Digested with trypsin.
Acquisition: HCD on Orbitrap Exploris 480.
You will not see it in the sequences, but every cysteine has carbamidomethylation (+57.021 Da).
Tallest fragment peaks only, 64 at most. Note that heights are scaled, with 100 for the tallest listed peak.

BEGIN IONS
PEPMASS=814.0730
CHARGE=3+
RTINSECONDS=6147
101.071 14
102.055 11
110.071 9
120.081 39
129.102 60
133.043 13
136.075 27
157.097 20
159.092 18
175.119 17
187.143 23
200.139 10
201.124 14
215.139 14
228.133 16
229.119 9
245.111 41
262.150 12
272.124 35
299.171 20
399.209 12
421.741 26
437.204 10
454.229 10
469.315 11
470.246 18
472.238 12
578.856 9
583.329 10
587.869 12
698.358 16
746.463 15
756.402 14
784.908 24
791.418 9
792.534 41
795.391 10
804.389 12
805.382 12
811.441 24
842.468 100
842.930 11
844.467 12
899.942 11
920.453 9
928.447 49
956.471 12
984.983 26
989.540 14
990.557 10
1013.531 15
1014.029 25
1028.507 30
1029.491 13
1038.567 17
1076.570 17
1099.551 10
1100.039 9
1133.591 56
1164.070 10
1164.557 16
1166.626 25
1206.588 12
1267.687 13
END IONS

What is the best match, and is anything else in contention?
* GVDLSLGDDGPFTGANILDIAHSR: 0.99

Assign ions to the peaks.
{"129.102": "a2", "928.447": "y18 2+", "120.081": "F immonium", "272.124": "b3", "1028.507": "y20 2+", "984.983": "y19 2+", "1166.626": "y11", "784.908": "y15 2+", "811.441": "y7", "299.171": "int(ANI)", "157.097": "b2", "470.246": "y4", "175.119": "y1", "1038.567": "y9", "228.133": "int(NI)", "698.358": "y6", "201.124": "int(LS)", "756.402": "y14 2+", "262.150": "y2", "472.238": "b5", "399.209": "y3", "899.942": "y17 2+", "583.329": "y5", "454.229": "b5-H2O", "200.139": "int(NI-CO)", "229.119": "int(DL)", "110.071": "H immonium"}
Apparently also in the isolation window: KLNLPILPTTTIGSFPQTVELR (3+), giving b4 469.315, b7 792.534, y7 842.468, y8 989.540, y9 1076.570, y10 1133.591